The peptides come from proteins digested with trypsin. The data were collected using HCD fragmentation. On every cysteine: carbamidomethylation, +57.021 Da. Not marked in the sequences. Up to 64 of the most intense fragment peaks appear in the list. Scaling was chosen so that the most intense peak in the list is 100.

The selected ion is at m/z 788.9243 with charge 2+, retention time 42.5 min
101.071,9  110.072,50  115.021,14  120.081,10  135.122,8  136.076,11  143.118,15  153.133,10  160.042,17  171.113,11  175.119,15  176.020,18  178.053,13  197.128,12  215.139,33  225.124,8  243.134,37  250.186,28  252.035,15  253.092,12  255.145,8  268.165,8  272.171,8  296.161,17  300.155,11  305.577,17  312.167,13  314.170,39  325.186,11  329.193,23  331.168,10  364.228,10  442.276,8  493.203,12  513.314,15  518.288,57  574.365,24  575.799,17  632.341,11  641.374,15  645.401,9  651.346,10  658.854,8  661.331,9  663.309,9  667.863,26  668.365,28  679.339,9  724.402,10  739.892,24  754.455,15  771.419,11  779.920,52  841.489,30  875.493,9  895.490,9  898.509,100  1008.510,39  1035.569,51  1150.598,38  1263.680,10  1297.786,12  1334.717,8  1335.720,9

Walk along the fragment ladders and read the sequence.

Precursor m/z 788.9243 at 2+ works out to 1575.834 Da neutral mass.

y series read C-terminus first; origin at water plus a proton (19.018):
y1 175.119: +156.101 = R
y2 272.171: +97.052 = P
y3 329.193: +57.022 = G
y4 442.276: +113.083 = L/I
y5 513.314: +71.038 = A
y6 641.374: +128.060 = Q
y7 754.455: +113.081 = L/I
y8 841.489: +87.034 = S
y9 898.509: +57.020 = G
y10 1035.569: +137.060 = H
y11 1150.598: +115.029 = D
y12 1263.680: +113.082 = L/I
y13 1334.717: +71.037 = A
Step from the final y ion to the whole peptide (MH+): 242.12 = tentatively E + L/I, or K + N, order unknown

b ions read from the N-terminal end; the starting point is a proton (1.007):
b2 243.134: +242.127 = tentatively E + L/I, or K + N, order unknown
b3 314.170: +71.036 = A
b ion 679.339: +365.169 = a gap of unknown composition

From these steps alone: [242.127 Da]ALDHGSLQALGPR. L stands for leucine or isoleucine, which have the same mass.

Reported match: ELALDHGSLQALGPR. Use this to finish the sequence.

242.127 = EL (calculated 242.127)
Calculated mass 1575.837 Da; observed 1575.834 Da.

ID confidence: 99%
Peak labels: 101.071 -> imm(Q) | 110.072 -> imm(H) | 143.118 -> LG-CO internal | 171.113 -> LG internal | 175.119 -> y1 | 215.139 -> a2 | 225.124 -> b2-H2O | 243.134 -> b2 | 253.092 -> DH internal | 255.145 -> y2-NH3 | 268.165 -> LGP internal | 272.171 -> y2 | 296.161 -> b3-H2O | 300.155 -> ALD internal | 312.167 -> y3-NH3 | 314.170 -> b3 | 329.193 -> y3 | 442.276 -> y4 | 513.314 -> y5 | 518.288 -> y10(2+) | 575.799 -> y11(2+) | 632.341 -> y12(2+) | 641.374 -> y6 | 651.346 -> a6 | 658.854 -> y13-H2O(2+) | 661.331 -> b6-H2O | 667.863 -> y13(2+) | 668.365 -> y13(2+)+i | 679.339 -> b6 | 724.402 -> y14(2+) | 754.455 -> y7 | 779.920 -> precursor-H2O(2+) | 841.489 -> y8 | 898.509 -> y9 | 1035.569 -> y10 | 1150.598 -> y11 | 1263.680 -> y12 | 1334.717 -> y13 | 1335.720 -> y13+i